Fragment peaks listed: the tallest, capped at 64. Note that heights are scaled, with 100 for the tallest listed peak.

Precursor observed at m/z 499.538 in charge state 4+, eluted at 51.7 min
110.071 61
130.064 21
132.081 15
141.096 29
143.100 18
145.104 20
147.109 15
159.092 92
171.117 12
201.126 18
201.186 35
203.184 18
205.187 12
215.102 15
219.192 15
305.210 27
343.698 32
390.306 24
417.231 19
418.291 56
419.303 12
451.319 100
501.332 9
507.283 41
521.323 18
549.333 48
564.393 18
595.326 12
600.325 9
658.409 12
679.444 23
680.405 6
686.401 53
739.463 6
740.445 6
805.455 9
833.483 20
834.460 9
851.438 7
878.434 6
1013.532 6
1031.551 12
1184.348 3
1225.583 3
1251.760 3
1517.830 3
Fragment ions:
- y1 +K[+304.2054], 451.319
- y2 +L, 564.393
- b1 +[+304.2054]-I, 418.291
- b2 +M, 549.333
- b3++ +H, 343.698
- b4++ +F, 417.231
- b6 +PT, 1031.551
- b6-H2O, 1013.532
- b6-H2O++, 507.283
- imm. H, 110.071
- imm. W, 159.092
- cleaved tag, 305.210
Putative IDs:
  [+304.2054]-IMHFPTWVDLK[+304.2054] (99%)
Modified residues: an iTRAQ 8-plex tag on the N-terminus and an iTRAQ 8-plex tag on K11
Monoisotopic mass: 1994.1273 Da
Matched intensity: 51%
Backbone bonds with an ion: 7 of 10
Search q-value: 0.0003
Organism: Homo sapiens

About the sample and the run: Sample source (organism): Homo sapiens. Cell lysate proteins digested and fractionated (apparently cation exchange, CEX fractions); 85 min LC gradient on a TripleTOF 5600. Recorded for this sample: strain: Calu-3; material: cells. Protein cleavage by trypsin. The spectra were recorded on TripleTOF 5600.